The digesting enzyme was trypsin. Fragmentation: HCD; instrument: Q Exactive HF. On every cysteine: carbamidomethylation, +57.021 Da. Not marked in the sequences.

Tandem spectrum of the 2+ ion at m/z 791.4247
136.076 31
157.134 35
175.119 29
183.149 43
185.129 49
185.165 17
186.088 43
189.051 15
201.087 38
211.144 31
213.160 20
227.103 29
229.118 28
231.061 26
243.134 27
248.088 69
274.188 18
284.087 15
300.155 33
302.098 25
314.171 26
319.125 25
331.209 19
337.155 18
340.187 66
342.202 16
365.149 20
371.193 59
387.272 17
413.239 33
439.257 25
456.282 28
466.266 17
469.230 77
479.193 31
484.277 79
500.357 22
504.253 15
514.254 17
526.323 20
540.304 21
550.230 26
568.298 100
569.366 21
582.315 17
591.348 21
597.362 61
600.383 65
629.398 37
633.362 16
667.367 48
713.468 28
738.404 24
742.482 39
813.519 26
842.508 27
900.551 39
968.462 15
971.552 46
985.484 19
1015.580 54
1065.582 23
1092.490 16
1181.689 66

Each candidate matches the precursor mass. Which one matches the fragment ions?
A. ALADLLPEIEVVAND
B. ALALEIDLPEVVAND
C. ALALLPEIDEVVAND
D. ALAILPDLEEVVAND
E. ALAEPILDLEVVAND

Option A.

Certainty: secure, 99%
Explained peaks: 248.09 = y2, 319.13 = y3, 985.48 = y9, 185.13 = b2, 371.19 = b4, 484.28 = b5, 597.36 = b6, 1065.58 = b10, 231.06 = y2-NH3, 302.10 = y3-NH3, 968.46 = y9-NH3, 466.27 = b5-H2O, 157.13 = a2, 456.28 = a5, 569.37 = a6, 300.16 = internal LAD, 340.19 = internal LPE, 342.20 = internal DLL, 413.24 = internal LADL, 439.26 = internal DLLP, 469.23 = internal PEIE, 568.30 = internal PEIEV, 667.37 = internal PEIEVV